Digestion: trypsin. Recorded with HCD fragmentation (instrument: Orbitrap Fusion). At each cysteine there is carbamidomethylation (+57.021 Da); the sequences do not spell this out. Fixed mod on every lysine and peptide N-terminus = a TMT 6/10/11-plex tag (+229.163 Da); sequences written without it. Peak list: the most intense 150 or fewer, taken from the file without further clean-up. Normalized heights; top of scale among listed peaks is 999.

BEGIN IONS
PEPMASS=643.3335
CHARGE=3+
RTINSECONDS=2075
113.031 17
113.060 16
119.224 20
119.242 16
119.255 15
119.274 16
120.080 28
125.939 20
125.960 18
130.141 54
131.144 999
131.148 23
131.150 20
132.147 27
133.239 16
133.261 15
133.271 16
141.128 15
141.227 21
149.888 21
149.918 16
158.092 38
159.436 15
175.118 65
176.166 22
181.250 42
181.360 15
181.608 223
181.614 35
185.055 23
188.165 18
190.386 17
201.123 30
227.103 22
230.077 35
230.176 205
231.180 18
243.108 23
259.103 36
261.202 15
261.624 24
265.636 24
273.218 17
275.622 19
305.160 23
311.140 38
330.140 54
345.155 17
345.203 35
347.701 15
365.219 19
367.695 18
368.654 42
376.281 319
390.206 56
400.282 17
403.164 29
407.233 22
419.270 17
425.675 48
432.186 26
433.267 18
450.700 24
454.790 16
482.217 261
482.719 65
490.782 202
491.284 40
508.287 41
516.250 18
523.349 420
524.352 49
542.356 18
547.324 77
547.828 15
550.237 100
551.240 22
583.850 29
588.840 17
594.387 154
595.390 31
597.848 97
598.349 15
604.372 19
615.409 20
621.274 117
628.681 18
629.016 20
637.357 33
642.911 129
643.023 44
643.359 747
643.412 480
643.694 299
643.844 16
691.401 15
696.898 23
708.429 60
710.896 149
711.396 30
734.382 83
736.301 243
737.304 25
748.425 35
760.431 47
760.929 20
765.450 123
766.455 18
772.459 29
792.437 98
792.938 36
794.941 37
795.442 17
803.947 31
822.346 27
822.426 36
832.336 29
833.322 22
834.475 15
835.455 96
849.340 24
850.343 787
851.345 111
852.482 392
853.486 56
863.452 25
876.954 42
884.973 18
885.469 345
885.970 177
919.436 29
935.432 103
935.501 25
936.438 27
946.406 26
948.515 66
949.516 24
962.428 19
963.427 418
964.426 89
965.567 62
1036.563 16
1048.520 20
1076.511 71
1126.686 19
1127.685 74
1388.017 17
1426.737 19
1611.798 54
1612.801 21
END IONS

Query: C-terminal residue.
Lysine, K.

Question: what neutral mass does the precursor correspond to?
With 1.00728 as the proton mass, (m/z − 1.00728) × 3 = 1926.979 Da.

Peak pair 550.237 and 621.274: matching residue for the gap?
Between the peaks lies a gap of 71.037, matching alanine (A), for which the residue mass is 71.037.

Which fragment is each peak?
[(131.144, "reporter ion"), (850.343, "b5"), (523.349, "y2"), (963.427, "b6"), (852.482, "y6"), (376.281, "y1"), (736.301, "b4"), (594.387, "y3"), (765.450, "y5"), (621.274, "b3"), (851.345, "b5 iso1"), (935.432, "a6"), (550.237, "b2"), (835.455, "y6-NH3"), (964.426, "b6 iso1"), (1076.511, "b7"), (965.567, "y7"), (708.429, "y4"), (390.206, "b1"), (853.486, "y6 iso1"), (330.140, "int SGNA"), (130.141, "reporter ion"), (524.352, "y2 iso1"), (259.103, "int SGN"), (230.077, "int DN"), (748.425, "y5-NH3"), (595.390, "y3 iso1"), (201.123, "int IS"), (832.336, "b5-H2O"), (120.080, "F immonium"), (936.438, "a6 iso1"), (132.147, "reporter ion iso1"), (822.346, "a5"), (946.406, "b6-NH3"), (737.304, "b4 iso1"), (131.148, "reporter ion"), (243.108, "int GNA"), (833.322, "b5-NH3"), (551.240, "b2 iso1"), (1048.520, "a7"), (131.150, "reporter ion"), (766.455, "y5 iso1"), (691.401, "y4-NH3"), (834.475, "y6-H2O")]

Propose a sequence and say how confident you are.
CCADNLISGNAFK (99%)